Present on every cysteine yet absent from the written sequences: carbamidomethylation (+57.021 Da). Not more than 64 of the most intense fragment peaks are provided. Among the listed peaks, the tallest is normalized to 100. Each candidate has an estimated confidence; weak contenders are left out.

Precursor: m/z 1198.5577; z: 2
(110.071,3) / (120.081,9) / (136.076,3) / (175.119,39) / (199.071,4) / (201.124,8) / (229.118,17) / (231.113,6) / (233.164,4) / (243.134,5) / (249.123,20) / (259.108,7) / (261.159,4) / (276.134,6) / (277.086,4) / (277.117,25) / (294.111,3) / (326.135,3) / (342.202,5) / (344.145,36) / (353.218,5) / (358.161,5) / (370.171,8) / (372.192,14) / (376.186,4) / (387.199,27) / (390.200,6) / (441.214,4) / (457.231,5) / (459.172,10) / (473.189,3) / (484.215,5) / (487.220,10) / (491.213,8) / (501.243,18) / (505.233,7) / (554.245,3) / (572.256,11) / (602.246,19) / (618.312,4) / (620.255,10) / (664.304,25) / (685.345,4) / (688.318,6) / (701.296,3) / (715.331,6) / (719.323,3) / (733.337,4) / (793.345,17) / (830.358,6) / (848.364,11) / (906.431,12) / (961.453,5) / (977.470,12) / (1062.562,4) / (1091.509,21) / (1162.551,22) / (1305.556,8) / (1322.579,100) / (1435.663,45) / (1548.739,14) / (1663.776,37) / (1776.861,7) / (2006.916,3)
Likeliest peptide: EFLDDIDLICANALEYNPDR
How sure: very strong, 99%
Mass error: +0.3 ppm
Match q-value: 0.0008
Stretches of unproven order: E1-F2, P18-D19
Peak assignments:
(110.071,3) "none" / (120.081,9) "immonium F" / (136.076,3) "immonium Y" / (175.119,39) "y1" / (199.071,4) "none" / (201.124,8) "internal LD-CO" / (229.118,17) "internal LD" / (231.113,6) "none" / (233.164,4) "internal FL-CO" / (243.134,5) "internal LE" / (249.123,20) "a2" / (259.108,7) "b2-H2O" / (261.159,4) "internal FL" / (276.134,6) "none" / (277.086,4) "none" / (277.117,25) "b2" / (294.111,3) "none" / (326.135,3) "none" / (342.202,5) "internal IDL" / (344.145,36) "internal LDD" / (353.218,5) "none" / (358.161,5) "none" / (370.171,8) "y3-NH3" / (372.192,14) "b3-H2O" / (376.186,4) "internal FLD" / (387.199,27) "y3" / (390.200,6) "b3" / (441.214,4) "none" / (457.231,5) "internal LDDI" / (459.172,10) "internal DDID" / (473.189,3) "none" / (484.215,5) "y4-NH3" / (487.220,10) "b4-H2O" / (491.213,8) "internal FLDD" / (501.243,18) "y4" / (505.233,7) "b4" / (554.245,3) "none" / (572.256,11) "none" / (602.246,19) "b5-H2O" / (618.312,4) "none" / (620.255,10) "b5" / (664.304,25) "y5" / (685.345,4) "none" / (688.318,6) "none" / (701.296,3) "none" / (715.331,6) "b6-H2O" / (719.323,3) "none" / (733.337,4) "b6" / (793.345,17) "y6" / (830.358,6) "b7-H2O" / (848.364,11) "b7" / (906.431,12) "y7" / (961.453,5) "b8" / (977.470,12) "y8" / (1062.562,4) "none" / (1091.509,21) "y9" / (1162.551,22) "y10" / (1305.556,8) "y11-NH3" / (1322.579,100) "y11" / (1435.663,45) "y12" / (1548.739,14) "y13" / (1663.776,37) "y14" / (1776.861,7) "y15" / (2006.916,3) "y17"

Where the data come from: Organisms in this study: Spodoptera frugiperda and Trichoplusia ni. The sample: strain: Sf21; material: cells; extract: tryptic peptides, high pH reversed-phase prefractionated; method: MaxQuant Andromeda peak list, HCD FTMS. Enzyme: trypsin. Fragments with a clear isotope pattern were recalculated as singly charged ions.